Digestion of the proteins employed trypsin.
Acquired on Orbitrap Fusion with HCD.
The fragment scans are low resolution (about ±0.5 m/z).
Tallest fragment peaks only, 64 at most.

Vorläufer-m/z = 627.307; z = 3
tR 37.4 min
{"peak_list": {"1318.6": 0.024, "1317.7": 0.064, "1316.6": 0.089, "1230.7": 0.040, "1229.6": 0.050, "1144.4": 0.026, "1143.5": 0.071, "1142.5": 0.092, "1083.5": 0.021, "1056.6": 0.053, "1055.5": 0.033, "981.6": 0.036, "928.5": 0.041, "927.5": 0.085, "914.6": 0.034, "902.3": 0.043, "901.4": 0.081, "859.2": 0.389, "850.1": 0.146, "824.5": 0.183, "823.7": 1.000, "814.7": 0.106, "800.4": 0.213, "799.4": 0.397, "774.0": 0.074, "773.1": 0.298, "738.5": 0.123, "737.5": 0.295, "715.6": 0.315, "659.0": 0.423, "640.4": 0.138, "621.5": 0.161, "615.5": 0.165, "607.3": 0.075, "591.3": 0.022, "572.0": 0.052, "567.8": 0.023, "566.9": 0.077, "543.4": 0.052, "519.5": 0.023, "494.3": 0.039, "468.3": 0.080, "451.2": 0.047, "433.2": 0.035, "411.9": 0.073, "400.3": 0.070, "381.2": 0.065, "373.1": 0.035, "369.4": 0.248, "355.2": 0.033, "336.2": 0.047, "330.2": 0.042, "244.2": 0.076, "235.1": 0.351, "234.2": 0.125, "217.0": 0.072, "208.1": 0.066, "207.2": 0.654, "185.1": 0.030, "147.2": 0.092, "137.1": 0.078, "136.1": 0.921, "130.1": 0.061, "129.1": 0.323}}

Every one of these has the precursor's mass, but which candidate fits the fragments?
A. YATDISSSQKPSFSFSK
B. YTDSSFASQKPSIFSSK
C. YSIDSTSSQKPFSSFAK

Option A. Matched b and y ions stand at 22 for A, 5 for B and 3 for C.

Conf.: secure
Assigned peaks: 129.1 -> y1-H2O, 136.1 -> imm Y, 147.2 -> y1, 207.2 -> a2, 234.2 -> y2, 235.1 -> b2, 336.2 -> b3, 381.2 -> y3, 400.3 -> y7++, 433.2 -> b4-H2O, 451.2 -> b4, 468.3 -> y4, 572.0 -> y10++, 615.5 -> y11++ or y5, 621.5 -> precursor-H2O+++, 659.0 -> y12++, 715.6 -> y13++, 773.1 -> y14++, 799.4 -> y7, 800.4 -> y7 M+1, 823.7 -> y15++, 850.1 -> y16-H2O++, 859.2 -> y16++, 927.5 -> y8, 928.5 -> y8 M+1, 1055.5 -> y9, 1142.5 -> y10, 1143.5 -> y10 M+1, 1229.6 -> y11, 1230.7 -> y11 M+1, 1316.6 -> y12, 1317.7 -> y12 M+1